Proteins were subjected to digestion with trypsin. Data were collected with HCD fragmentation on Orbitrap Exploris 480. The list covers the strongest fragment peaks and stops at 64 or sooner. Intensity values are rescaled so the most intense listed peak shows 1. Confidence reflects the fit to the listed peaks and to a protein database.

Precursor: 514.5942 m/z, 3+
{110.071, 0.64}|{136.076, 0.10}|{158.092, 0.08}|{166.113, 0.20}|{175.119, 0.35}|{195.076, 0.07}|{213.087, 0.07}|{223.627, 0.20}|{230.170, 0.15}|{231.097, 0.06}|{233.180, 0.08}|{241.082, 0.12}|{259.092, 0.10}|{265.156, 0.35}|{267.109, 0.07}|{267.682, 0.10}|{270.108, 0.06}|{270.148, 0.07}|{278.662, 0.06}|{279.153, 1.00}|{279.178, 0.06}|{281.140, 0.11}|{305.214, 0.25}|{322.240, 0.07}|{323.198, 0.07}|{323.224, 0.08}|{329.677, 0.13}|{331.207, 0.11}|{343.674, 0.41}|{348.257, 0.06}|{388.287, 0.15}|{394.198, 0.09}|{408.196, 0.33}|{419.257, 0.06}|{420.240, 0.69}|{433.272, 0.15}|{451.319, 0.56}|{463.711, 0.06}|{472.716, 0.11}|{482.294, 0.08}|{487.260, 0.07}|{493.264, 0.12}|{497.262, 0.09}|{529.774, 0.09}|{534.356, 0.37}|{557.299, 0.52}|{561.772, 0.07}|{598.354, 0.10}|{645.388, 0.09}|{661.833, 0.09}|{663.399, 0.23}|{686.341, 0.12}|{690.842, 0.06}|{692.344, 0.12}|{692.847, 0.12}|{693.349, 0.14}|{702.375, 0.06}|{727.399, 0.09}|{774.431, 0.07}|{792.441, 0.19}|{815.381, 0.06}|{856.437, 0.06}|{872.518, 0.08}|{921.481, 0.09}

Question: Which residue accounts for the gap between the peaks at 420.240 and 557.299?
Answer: The separation is 137.059, consistent with histidine (H) at residue mass 137.059.

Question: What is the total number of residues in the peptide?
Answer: It contains 7 residues.

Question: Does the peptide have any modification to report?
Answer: Yes, the following: a TMTpro tag on the N-terminus, deamidation on N1, oxidation on M6 and a TMTpro tag on K7.

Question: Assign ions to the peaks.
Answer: {"451.32": "y1 +K(tmtpro)", "598.35": "y2 +M(ox)", "727.40": "y3 +E", "856.44": "y4 +E", "561.77": "y6²⁺ +HE", "420.24": "b1 +(tmtpro)-N(deam)", "557.30": "b2 +H", "279.15": "b2²⁺", "686.34": "b3 +E", "343.67": "b3²⁺", "815.38": "b4 +E", "408.20": "b4²⁺", "472.72": "b5²⁺ +E", "534.36": "y2-CH4SO", "663.40": "y3-CH4SO", "792.44": "y4-CH4SO", "921.48": "y5-CH4SO", "529.77": "y6-CH4SO²⁺", "270.15": "b2-H2O²⁺", "463.71": "b5-H2O²⁺", "493.26": "parent-CH4SO³⁺", "231.10": "int(EE-CO)", "241.08": "int(EE-H2O)", "259.09": "int(EE)", "267.11": "int(HE)", "110.07": "Imm-H", "305.21": "intact tag"}

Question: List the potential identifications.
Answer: (tmtpro)-N(deam)HEEEM(ox)K(tmtpro)
Estimated probability: 98%